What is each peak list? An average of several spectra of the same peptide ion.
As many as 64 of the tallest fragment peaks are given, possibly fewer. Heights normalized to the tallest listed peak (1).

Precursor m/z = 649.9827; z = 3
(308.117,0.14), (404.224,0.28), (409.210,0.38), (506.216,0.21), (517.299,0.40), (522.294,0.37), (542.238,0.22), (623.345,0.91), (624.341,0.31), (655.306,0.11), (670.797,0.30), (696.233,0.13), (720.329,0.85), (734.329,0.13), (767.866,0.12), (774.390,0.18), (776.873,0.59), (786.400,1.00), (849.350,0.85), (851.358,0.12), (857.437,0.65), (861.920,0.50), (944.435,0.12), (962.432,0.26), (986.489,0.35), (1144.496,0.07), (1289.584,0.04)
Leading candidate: YGSPTIDDIEAYTIAYR (0.99)
Molecular formula: C88H130N20O30; Share of listed intensity explained: 62%; Backbone bonds with an ion: 10 of 16; Residues whose order the peaks leave open: Y1-S3, P4-T5, I6-D7, A15-R17
Annotated peaks: {"b3": 308.117, "y3": 409.210, "b5": 506.216, "y4": 522.294, "PTIDD internal": 542.238, "y5": 623.345, "y5 M+1": 624.341, "b7": 734.329, "y6": 786.400, "b8": 849.350, "y7": 857.437, "b9-H2O": 944.435, "b9": 962.432, "y8": 986.489, "b11-H2O": 1144.496}

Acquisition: The sample analysed here came from Zea mays. Precursors were fragmented using CID.